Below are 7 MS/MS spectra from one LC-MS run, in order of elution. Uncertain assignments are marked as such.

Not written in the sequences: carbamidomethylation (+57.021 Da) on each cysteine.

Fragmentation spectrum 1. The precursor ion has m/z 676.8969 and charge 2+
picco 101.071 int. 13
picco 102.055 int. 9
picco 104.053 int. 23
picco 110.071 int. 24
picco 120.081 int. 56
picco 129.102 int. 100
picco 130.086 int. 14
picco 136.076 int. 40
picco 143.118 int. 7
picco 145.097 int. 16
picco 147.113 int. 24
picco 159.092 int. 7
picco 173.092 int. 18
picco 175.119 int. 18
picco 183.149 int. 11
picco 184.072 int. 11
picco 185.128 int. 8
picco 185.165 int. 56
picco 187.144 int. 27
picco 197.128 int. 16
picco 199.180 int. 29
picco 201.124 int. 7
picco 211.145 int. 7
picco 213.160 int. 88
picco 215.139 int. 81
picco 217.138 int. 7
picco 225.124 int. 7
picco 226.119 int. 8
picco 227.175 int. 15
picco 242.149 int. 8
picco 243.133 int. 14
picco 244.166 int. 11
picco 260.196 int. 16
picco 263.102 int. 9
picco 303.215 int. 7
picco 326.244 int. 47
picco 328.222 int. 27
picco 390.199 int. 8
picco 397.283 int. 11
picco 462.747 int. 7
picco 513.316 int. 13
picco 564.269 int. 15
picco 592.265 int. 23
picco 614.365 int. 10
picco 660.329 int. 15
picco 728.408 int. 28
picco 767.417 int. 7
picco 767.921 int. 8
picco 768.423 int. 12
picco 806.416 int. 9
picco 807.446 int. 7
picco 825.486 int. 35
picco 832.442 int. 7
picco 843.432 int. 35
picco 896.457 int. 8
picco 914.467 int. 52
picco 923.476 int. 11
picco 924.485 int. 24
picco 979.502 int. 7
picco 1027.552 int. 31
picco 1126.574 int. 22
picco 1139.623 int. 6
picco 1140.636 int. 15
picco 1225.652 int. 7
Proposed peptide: LVIIAN[Deamidated]NTPQLR (prob. 0.95)
Fragment annotation:
175.12: y1
513.32: y4
614.37: y5
728.41: y6
843.43: y7
914.47: y8
1027.55: y9
1140.64: y10
213.16: b2
326.24: b3
896.46: y8-H2O
185.17: a2
397.28: internal VIIA
101.07: immonium Q

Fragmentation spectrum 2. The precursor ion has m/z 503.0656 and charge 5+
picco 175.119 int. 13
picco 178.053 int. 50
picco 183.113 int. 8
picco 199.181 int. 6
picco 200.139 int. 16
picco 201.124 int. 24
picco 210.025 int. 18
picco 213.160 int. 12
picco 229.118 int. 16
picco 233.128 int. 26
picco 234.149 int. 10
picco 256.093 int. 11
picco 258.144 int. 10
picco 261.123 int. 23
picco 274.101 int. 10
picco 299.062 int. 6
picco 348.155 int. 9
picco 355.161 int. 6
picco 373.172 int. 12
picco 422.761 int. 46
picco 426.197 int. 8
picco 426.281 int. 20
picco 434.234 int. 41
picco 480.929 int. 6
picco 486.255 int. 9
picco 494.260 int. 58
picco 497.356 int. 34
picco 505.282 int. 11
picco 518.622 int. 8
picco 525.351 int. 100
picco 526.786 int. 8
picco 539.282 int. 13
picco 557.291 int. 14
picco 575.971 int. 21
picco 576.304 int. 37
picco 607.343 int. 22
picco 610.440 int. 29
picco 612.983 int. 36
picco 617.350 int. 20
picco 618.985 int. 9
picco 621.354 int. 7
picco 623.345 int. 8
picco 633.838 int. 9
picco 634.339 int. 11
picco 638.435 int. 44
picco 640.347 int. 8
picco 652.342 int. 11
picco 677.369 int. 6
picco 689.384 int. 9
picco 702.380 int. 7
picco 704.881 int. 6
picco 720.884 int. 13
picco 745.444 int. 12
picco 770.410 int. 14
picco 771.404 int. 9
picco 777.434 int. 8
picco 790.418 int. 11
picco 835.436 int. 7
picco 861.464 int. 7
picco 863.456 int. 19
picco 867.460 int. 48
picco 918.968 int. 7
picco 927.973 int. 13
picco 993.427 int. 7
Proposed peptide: GSEVLAVEGDLSHEKDVKDLLEK at M+1 (prob. 0.99)
Fragment annotation:
617.35: y5
745.44: y6
422.76: y7 2+
677.37: y11 2+
720.88: y12 2+
480.93: y12 3+
777.43: y13 2+
518.62: y13 3+
863.46: y15 2+
575.97: y15 3+
927.97: y16 2+
618.99: y16 3+
274.10: b3
373.17: b4
486.26: b5
557.29: b6
258.14: y2-H2O
918.97: y16-H2O 2+
256.09: b3-H2O
355.16: b4-H2O
539.28: b6-H2O
576.30: y15 3+ 13C

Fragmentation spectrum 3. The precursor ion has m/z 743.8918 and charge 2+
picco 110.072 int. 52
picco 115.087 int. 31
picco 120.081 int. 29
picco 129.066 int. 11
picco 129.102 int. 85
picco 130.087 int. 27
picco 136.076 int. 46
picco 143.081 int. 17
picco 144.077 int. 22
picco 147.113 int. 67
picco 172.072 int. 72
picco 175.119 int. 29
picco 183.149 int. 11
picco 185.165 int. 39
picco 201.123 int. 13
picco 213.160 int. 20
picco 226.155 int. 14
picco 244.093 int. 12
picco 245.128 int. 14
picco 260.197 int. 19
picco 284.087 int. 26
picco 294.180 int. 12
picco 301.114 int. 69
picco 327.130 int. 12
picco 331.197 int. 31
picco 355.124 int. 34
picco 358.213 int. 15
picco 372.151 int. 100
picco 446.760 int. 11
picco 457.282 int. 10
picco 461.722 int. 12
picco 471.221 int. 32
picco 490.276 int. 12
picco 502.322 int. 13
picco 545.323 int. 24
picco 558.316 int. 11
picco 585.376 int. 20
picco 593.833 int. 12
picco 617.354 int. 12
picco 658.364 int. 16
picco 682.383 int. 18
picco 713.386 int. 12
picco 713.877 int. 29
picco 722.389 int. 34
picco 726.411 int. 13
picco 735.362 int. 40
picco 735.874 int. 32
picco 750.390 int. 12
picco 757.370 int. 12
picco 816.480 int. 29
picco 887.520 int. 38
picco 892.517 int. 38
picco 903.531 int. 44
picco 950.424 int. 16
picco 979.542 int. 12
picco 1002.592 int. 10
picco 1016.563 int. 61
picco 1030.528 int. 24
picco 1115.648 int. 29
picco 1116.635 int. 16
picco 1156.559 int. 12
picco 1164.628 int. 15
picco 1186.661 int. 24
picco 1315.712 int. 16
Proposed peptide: [Carbamyl]-QEAVEAAKDELLK (prob. 0.90)
Fragment annotation:
147.11: y1
260.20: y2
502.32: y4
617.35: y5
816.48: y7
887.52: y8
1016.56: y9
1115.65: y10
558.32: y10 2+
1186.66: y11
593.83: y11 2+
1315.71: y12
658.36: y12 2+
172.07: b1
301.11: b2
372.15: b3
471.22: b4
129.10: y1-H2O
130.09: y1-NH3
284.09: b2-NH3
355.12: b3-NH3
144.08: a1
115.09: internal AA-CO
143.08: internal AA

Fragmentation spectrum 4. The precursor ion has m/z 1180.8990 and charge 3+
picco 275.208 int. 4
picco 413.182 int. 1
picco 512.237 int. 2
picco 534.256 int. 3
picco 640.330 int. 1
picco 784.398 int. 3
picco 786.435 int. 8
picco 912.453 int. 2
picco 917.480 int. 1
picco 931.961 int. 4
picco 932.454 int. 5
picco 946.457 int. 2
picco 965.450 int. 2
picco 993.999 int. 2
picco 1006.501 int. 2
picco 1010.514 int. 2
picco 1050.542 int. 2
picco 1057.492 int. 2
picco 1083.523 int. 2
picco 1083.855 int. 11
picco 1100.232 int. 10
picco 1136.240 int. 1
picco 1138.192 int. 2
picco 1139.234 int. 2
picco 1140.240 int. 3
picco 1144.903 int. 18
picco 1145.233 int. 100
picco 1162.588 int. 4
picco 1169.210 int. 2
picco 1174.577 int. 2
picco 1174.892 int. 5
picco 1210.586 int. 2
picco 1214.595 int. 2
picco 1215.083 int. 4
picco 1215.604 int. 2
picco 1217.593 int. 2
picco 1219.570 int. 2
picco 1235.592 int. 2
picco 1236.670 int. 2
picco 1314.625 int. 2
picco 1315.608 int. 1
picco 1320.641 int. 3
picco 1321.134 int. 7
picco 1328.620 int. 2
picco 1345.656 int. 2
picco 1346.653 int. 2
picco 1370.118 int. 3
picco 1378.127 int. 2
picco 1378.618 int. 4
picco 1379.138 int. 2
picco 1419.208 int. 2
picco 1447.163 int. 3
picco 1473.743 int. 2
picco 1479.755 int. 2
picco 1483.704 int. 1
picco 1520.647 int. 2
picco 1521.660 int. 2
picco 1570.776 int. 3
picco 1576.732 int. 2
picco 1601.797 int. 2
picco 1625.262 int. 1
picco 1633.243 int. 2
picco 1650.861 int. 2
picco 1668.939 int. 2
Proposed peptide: AIADYLHQCGFEDTLNAFKQDANMPGELDKK at M+1 (prob. 0.90)
Fragment annotation:
275.21: y2
786.44: y7
917.48: y8
1217.59: y11
1345.66: y12
1473.74: y13
1010.51: y18 2+
1314.63: y23 2+
1378.62: y24 2+
1447.16: y25 2+
534.26: b5
784.40: b7
912.45: b8
1520.65: b13
1219.57: b21 2+
1633.24: b29 2+
1328.62: y12-NH3
1370.12: y24-NH3 2+
1576.73: y27-NH3 2+
1174.58: precursor-H2O 3+
1174.89: precursor-NH3 3+
512.24: internal PGELD
640.33: internal PGELDK
1346.65: y12 13C
1521.66: b13 13C

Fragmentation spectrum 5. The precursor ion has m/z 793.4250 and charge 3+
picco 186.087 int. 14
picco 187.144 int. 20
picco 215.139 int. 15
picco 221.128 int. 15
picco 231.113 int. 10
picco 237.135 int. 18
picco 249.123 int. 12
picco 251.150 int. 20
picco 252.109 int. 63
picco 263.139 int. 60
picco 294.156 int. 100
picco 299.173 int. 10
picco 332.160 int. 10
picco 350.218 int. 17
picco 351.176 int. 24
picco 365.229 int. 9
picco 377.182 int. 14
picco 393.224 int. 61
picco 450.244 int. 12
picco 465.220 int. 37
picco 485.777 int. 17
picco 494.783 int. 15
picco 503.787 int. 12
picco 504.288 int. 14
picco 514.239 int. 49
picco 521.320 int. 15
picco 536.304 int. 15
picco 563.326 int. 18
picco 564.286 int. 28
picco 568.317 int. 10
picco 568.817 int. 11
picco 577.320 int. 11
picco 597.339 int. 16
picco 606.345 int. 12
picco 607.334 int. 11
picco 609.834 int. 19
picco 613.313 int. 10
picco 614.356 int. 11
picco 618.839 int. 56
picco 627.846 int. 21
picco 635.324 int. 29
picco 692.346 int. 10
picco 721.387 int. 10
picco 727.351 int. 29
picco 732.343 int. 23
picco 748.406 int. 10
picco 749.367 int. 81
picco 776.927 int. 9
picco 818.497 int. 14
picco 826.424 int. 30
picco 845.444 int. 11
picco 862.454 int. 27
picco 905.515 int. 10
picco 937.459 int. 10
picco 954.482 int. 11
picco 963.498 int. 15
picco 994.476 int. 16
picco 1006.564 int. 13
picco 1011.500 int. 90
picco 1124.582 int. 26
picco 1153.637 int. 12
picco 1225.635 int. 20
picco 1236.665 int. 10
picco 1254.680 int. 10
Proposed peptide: VYSRFVEVGRVALINAGPDEGK at M+2 (prob. 0.20); or VYSRFVEVGRVALIN[Deamidated]AGPDEGK at M+1 (prob. 0.05)
Fragment annotation for the first candidate:
748.41: y15 2+
862.45: y17 2+
263.14: b2
332.16: b3-H2O
635.32: b5-H2O
963.50: b8-NH3

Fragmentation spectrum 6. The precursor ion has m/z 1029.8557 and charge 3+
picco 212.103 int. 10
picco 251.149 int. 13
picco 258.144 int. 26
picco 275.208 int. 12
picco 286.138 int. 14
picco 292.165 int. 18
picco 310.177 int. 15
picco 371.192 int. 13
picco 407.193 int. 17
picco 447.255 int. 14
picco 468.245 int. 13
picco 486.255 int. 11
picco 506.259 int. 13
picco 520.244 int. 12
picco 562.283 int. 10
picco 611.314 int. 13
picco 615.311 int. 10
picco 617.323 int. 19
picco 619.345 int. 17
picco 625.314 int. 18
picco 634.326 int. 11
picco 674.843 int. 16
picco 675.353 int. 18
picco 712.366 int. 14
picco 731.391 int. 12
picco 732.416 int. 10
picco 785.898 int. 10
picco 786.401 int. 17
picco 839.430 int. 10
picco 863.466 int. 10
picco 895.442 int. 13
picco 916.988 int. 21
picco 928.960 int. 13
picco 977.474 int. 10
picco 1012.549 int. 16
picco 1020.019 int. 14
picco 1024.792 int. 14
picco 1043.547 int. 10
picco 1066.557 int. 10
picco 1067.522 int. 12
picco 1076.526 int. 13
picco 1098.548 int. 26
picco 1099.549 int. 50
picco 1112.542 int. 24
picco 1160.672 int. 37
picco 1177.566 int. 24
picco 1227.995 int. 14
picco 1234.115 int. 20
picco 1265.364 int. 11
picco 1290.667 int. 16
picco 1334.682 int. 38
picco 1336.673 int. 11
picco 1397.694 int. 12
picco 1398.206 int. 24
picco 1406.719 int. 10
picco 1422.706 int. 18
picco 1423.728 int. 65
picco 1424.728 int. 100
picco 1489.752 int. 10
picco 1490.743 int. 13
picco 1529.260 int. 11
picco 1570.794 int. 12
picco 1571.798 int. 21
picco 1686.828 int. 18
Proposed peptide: YKDVILMADLVDSCKPGDEIELTGIYK at M+2 (prob. 0.90)
Fragment annotation:
310.18: y2
1334.68: y12
1076.53: y19 2+
1177.57: y21 2+
1234.12: y22 2+
1290.67: y23 2+
1397.69: y25 2+
292.17: b2
407.19: b3
506.26: b4
619.35: b5
863.47: b7
1067.52: y19-H2O 2+
1398.21: y25 2+ 13C

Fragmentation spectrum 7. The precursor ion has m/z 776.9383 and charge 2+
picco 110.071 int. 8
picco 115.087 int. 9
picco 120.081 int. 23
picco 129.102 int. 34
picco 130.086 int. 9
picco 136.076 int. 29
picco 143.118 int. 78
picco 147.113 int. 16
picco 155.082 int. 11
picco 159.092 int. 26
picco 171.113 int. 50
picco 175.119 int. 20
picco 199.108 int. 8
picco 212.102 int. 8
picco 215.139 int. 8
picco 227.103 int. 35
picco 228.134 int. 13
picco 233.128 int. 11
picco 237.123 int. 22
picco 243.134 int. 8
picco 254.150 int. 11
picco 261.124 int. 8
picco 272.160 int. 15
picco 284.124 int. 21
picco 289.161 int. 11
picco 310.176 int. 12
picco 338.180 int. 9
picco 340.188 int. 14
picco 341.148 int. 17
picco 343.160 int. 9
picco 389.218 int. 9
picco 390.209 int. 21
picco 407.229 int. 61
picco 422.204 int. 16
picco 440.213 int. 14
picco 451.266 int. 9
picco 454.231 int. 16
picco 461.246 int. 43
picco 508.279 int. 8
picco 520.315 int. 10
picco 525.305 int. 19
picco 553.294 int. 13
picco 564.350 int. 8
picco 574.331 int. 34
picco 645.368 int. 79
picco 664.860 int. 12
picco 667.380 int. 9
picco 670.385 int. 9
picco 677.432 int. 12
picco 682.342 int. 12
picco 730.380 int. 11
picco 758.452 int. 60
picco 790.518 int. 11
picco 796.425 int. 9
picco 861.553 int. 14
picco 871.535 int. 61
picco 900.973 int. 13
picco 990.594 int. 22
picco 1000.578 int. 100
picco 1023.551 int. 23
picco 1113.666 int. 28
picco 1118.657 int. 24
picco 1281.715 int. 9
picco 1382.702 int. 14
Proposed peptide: VGGPEIELIAIATGGR (prob. 0.99)
Fragment annotation:
175.12: y1
289.16: y3
390.21: y4
461.25: y5
574.33: y6
645.37: y7
758.45: y8
871.54: y9
1000.58: y10
1113.67: y11
670.39: y13 2+
440.21: b5
553.29: b6
682.34: b7
422.20: b5-H2O
129.10: a2
525.31: a6
155.08: internal GP
199.11: internal PE-CO
212.10: internal GGP
215.14: internal EI-CO
227.10: internal PE
243.13: internal EI
284.12: internal GPE
340.19: internal PEI

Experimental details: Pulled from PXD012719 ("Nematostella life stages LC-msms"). The sample was prepared from Nematostella vectensis. The study compares proteomes, especially toxin abundances, across life stages of the sea anemone Nematostella vectensis. Unfertilized eggs (4 replicates) were re-run separately from other stages to avoid carry-over of abundant adult toxins, and one adult female sample was re-run for comparability with the earlier dataset. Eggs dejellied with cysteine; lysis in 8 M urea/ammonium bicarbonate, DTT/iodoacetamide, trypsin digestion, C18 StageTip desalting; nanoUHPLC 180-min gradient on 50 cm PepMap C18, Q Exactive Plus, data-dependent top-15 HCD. The peptides come from proteins digested with trypsin. Peptides were fragmented with HCD.